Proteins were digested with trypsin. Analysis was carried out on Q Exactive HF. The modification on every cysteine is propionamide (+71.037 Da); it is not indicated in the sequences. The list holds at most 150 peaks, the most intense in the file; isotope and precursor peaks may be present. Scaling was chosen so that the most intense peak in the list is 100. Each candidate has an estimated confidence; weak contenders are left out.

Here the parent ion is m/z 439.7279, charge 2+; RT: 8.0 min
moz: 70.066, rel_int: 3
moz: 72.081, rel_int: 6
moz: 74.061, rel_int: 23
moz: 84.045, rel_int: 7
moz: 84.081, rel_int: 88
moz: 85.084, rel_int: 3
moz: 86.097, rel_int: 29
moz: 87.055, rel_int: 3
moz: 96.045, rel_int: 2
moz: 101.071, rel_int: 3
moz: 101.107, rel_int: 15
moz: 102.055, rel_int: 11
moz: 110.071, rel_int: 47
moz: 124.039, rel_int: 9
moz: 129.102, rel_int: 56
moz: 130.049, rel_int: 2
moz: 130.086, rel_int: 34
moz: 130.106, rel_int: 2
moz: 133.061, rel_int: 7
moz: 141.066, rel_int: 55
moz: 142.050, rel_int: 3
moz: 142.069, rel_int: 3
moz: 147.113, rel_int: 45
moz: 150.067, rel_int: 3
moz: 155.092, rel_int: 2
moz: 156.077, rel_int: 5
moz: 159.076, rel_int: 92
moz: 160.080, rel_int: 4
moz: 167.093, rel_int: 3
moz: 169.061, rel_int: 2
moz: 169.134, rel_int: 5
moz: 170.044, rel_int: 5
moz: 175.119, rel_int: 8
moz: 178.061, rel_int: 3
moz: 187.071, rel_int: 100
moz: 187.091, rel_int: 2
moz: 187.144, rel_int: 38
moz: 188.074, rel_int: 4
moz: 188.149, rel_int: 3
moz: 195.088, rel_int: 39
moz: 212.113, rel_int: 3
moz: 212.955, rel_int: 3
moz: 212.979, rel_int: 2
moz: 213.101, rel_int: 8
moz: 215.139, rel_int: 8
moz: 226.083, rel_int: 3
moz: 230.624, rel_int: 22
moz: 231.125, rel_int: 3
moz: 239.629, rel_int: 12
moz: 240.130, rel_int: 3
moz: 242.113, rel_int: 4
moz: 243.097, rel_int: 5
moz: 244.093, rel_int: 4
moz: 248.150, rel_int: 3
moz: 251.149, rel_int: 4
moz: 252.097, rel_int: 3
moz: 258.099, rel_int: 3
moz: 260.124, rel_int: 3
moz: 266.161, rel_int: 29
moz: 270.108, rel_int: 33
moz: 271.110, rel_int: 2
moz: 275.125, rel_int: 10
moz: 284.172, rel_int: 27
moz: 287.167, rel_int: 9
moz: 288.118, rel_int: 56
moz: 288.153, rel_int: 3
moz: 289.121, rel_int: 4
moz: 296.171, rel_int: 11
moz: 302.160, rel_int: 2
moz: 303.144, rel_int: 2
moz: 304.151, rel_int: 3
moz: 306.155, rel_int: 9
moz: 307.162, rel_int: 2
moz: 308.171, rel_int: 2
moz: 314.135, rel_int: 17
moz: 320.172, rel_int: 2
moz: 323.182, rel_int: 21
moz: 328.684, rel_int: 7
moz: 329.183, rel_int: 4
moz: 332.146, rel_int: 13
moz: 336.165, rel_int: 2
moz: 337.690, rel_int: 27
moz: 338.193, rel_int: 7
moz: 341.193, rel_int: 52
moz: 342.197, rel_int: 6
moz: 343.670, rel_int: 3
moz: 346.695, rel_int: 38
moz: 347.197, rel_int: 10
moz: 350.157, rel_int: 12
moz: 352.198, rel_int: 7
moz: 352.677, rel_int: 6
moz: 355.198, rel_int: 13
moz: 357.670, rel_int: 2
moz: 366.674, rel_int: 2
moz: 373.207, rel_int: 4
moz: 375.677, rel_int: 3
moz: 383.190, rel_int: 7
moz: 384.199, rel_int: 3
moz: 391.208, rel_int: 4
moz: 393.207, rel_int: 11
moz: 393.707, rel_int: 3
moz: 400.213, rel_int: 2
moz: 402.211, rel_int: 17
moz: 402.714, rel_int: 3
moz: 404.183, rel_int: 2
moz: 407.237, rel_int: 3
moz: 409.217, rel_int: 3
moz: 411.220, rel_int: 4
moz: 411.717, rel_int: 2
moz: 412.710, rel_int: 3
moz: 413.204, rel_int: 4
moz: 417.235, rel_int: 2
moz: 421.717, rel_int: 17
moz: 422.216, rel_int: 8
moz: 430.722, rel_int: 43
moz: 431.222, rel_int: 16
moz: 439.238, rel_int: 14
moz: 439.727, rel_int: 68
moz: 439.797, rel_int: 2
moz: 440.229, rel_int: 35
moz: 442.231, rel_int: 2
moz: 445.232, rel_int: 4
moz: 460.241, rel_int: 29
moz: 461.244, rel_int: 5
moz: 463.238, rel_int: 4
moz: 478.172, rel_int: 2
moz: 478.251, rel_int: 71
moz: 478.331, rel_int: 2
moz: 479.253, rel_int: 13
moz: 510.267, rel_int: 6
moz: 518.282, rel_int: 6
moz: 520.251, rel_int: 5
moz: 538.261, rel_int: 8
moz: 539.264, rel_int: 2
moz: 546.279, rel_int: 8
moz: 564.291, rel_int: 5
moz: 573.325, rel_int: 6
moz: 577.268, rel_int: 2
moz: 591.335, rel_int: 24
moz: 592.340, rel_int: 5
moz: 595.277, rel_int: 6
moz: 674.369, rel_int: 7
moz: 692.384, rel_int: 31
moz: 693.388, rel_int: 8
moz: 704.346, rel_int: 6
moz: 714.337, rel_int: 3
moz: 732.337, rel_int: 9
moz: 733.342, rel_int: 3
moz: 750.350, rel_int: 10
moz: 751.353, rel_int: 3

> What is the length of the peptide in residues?
8 residues.

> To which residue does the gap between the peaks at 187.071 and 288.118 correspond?
The peaks are 101.047 apart, matching threonine (T) with residue mass 101.048.

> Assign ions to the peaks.
m/z 187.071: b2
m/z 159.076: a2
m/z 84.081: Imm-K-NH3
m/z 478.251: y4
m/z 439.727: precursor^2+
m/z 129.102: y1-H2O
m/z 288.118: b3
m/z 341.193: y3
m/z 110.071: Imm-H
m/z 147.113: y1
m/z 430.722: precursor-H2O^2+
m/z 195.088: int HG
m/z 346.695: y6^2+
m/z 187.144: int TI-CO
m/z 440.229: precursor^2+ M+1
m/z 130.086: y1-NH3
m/z 270.108: b3-H2O
m/z 692.384: y6
m/z 86.097: Imm-L/I
m/z 460.241: y4-H2O
m/z 266.161: y2-H2O
m/z 284.172: y2
m/z 337.690: y6-H2O^2+
m/z 591.335: y5
m/z 74.061: Imm-T
m/z 323.182: y3-H2O
m/z 402.211: y7-H2O^2+
m/z 431.222: precursor-H2O^2+ M+1
m/z 101.107: Imm-K
m/z 332.146: int HGH
m/z 479.253: y4 M+1
m/z 239.629: y4^2+
m/z 296.171: y5^2+
m/z 102.055: Imm-E
m/z 347.197: y6^2+ M+1
m/z 732.337: b7
m/z 538.261: b5
m/z 215.139: int TI
m/z 693.388: y6 M+1
m/z 674.369: y6-H2O
m/z 84.045: Imm-E-H2O
m/z 383.190: b4-H2O
m/z 338.193: y6-H2O^2+ M+1
m/z 352.198: int TIH
m/z 510.267: a5
m/z 704.346: a7
m/z 342.197: y3 M+1
m/z 595.277: b6
m/z 461.244: y4-H2O M+1
m/z 592.340: y5 M+1
m/z 520.251: b5-H2O
m/z 411.220: y7^2+
m/z 289.121: b3 M+1
m/z 445.232: int IHGH
m/z 188.074: b2 M+1
m/z 251.149: int IH
m/z 160.080: a2 M+1
m/z 402.714: y7-H2O^2+ M+1
m/z 733.342: b7 M+1
m/z 85.084: Imm-K-NH3 M+1
m/z 714.337: b7-H2O
m/z 260.124: a3
m/z 240.130: y4^2+ M+1
m/z 409.217: int TIHG
m/z 167.093: int HG-CO
m/z 188.149: int TI-CO M+1
m/z 271.110: b3-H2O M+1
m/z 539.264: b5 M+1
m/z 169.061: b2-H2O
m/z 308.171: int IHG
m/z 130.106: y1-H2O M+1
m/z 366.674: b7^2+
m/z 357.670: b7-H2O^2+
m/z 577.268: b6-H2O

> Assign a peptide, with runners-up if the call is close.
GETIHGHK 0.99

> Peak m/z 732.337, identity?
m/z 732.337 corresponds to b7, i.e. the first 7 residues (GETIHGH), charge 1+.